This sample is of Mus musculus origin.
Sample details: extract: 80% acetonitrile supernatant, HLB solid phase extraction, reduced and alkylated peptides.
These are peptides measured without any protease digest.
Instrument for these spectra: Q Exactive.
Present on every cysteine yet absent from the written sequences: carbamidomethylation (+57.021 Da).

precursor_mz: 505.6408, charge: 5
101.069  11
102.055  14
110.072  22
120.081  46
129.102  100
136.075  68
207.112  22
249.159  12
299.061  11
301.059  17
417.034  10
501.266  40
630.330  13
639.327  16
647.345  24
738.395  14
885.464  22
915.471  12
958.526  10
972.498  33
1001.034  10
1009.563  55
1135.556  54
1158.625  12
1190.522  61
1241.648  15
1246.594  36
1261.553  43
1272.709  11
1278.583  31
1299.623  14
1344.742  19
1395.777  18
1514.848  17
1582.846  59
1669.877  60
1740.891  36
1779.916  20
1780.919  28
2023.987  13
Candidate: KKWKDDNCDAQYSFVCKFKG (fairly high, 90%)
Mods: only the fixed ones
Explained intensity: 45%
Bonds covered: 9 of 19
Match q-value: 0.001
Source protein: Lithostathine-1 (Reg1, P43137)
Protein positions: 146-165
Neutral mass: 2523.168 Da
Order not shown by the fragments: W3-N7, C8-D9, C16-G20
Fragment assignments: 639.327 [y5]; 738.395 [y6]; 885.464 [y7]; 972.498 [y8]; 1135.556 [y9]; 129.102 [b2^2]; 915.471 [b7]; 1190.522 [b9]; 1261.553 [b10]; 1246.594 [y10-NH3]; 120.081 [immonium F]; 136.075 [immonium Y]